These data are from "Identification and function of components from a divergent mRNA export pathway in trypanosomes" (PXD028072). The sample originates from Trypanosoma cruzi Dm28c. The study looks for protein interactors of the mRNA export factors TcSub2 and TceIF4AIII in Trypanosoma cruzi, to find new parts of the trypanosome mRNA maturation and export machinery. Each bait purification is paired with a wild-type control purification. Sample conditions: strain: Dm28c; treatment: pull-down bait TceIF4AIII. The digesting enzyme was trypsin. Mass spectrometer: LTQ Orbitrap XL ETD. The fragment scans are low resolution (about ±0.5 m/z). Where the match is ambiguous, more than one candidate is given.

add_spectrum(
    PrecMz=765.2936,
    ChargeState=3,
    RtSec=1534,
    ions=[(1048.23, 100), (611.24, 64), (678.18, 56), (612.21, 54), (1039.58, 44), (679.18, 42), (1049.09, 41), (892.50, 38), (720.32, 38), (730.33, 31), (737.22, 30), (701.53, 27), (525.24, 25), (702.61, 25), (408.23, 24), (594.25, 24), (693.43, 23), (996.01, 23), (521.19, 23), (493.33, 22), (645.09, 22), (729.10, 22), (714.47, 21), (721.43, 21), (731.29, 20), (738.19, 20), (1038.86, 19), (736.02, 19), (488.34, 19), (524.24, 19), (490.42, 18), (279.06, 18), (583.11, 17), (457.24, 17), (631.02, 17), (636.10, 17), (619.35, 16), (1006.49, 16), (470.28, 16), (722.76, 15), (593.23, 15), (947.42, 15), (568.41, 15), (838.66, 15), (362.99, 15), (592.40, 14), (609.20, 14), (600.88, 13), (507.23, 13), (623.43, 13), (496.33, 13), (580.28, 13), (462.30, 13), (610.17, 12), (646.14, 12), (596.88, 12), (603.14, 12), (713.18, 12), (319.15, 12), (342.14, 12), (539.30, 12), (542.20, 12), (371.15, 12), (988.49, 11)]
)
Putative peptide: AQSDDDHEDQFNGDTEGEER
Certainty: highly likely, 90%
Formula: C89H128N28O44
Precursor mass error: -2.2 ppm
Explained intensity: 21%
Cleavages seen: 8 of 19
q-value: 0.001
Taxon: Trypanosoma cruzi
Measured neutral mass: 2292.859 Da
Labelled peaks:
| m/z | ion |
|---|---|
| 490.42 | y4 |
| 507.23 | b9++ |
| 619.35 | y5 |
| 720.32 | y6 |
| 721.43 | y6 13C |
| 730.33 | b13++ |
| 838.66 | b15++ |
| 892.50 | y8 |
| 1006.49 | y9 |
| 1048.23 | y18++ |